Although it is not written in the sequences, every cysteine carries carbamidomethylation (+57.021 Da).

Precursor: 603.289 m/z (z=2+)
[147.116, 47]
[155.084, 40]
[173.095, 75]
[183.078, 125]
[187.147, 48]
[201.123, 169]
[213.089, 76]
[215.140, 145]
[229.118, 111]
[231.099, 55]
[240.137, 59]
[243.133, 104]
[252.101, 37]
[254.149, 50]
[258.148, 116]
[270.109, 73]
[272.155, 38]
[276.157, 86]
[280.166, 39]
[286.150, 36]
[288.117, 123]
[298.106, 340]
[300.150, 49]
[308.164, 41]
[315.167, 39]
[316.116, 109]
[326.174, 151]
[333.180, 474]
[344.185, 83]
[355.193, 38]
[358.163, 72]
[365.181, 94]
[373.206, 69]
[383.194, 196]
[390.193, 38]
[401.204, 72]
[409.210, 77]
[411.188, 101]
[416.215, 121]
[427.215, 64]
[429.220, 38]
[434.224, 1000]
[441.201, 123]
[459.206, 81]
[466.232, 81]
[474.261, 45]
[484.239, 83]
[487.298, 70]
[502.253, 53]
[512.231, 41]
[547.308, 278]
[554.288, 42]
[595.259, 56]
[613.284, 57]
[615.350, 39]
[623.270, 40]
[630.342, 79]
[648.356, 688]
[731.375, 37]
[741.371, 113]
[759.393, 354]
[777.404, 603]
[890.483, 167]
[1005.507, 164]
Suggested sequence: EADLETITGEK
Reliability: very high, 99%
Runners-up: none found
Elemental formula: C50H84N12O22
Calculated mass: 1204.5823 Da
Intensity explained: 77%
Cleavages seen: 9 of 10
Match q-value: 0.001
Source protein: Fatty acid-binding protein, liver (FABP1, A0A671UV13)
Position in protein: 147-157
Order not shown by the fragments: E1-A2
Labelled peaks: 147.116 [y1+] | 173.095 [a2+] | 183.078 [b2-H2O+] | 187.147 [internal-TI-CO] | 201.123 [internal-DL-CO] | 213.089 [internal-ET-H2O] | 215.140 [internal-TI] | 229.118 [internal-DL] | 231.099 [internal-ET] | 243.133 [internal-LE] | 258.148 [y2-H2O+] | 276.157 [y2+] | 288.117 [a3+] | 298.106 [b3-H2O+] | 315.167 [y3-H2O+] | 316.116 [b3+] | 326.174 [internal-LET-H2O] | 333.180 [y3+] | 344.185 [internal-LET] | 358.163 [internal-DLE] | 373.206 [internal-TITG] | 401.204 [internal-ITGE] | 411.188 [b4-H2O+] | 416.215 [y4-H2O+] | 434.224 [y4+] | 459.206 [internal-DLET] | 547.308 [y5+] | 630.342 [y6-H2O+] | 648.356 [y6+] | 759.393 [y7-H2O+] | 777.404 [y7+] | 890.483 [y8+] | 1005.507 [y9+]

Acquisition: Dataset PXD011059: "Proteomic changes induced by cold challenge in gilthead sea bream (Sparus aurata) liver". Material from Sparus aurata was analysed. The sample: material: liver (pool of three fish); time: t1 (end of 4-week cooling to 11 °C); medium: experimental feed formulation; setting: recirculating aquaculture system tanks; extract: urea/thiourea/CHAPS protein extract, filter-aided tryptic digest. Enzyme used for proteolysis: trypsin. The peptides were measured on Q-Tof Ultima.